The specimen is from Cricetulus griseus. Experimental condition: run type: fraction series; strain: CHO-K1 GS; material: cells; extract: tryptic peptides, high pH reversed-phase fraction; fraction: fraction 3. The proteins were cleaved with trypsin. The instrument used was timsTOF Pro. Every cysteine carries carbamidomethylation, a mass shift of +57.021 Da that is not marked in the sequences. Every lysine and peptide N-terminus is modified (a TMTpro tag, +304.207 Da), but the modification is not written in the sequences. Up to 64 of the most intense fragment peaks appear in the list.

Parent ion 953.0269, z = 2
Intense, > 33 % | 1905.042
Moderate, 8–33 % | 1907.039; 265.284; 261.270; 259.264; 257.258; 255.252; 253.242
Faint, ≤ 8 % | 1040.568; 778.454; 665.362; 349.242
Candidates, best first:
1) CSILSPELALPTGSR (0.60)
2) something unlisted (0.40)
Ions assigned: 1040.568 (y10), 665.362 (b3 +CSI), 778.454 (b4 +L), 1905.042 (parent)